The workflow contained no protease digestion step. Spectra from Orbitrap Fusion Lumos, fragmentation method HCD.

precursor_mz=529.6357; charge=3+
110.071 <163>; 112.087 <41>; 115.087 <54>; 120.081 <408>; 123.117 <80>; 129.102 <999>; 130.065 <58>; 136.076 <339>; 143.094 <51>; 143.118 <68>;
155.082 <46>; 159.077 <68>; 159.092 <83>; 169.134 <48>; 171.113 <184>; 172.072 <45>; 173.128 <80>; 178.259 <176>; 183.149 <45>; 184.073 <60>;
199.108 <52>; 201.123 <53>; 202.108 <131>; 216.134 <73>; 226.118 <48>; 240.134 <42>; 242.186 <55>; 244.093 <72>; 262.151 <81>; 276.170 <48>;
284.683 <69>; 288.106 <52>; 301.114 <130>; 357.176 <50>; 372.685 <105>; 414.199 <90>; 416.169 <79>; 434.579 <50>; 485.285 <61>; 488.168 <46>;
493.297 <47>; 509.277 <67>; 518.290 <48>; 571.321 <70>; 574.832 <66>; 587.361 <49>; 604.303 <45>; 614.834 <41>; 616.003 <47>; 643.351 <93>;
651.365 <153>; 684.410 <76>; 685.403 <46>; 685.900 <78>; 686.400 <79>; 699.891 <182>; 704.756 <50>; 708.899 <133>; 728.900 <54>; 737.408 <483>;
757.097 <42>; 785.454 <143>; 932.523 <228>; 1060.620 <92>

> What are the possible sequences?
LGNEIKFTIREPLG
Reliability: 99%

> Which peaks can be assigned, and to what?
571.321 y5
684.410 y6
785.454 y7
932.523 y8
1060.620 y9
587.361 y10 2+
708.899 y12 2+
737.408 y13 2+
171.113 b2
414.199 b4
651.365 b11 2+
699.891 b12 2+
728.900 y13-NH3 2+
509.277 b5-H2O
143.118 a2
301.114 int GNE
357.176 int NEI
112.087 immonium R-NH3
120.081 immonium F

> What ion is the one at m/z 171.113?
The identity of the m/z 171.113 peak is b2: the first 2 residues (LG), charge 1+.

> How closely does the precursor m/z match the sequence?
Theory gives m/z 529.6349; the error is then +1.6 ppm.

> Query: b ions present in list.
b2, b4, b11 and b12.

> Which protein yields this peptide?
Tumor protein p53-inducible protein 11 (TP53I11, O14683), residues 48 to 61.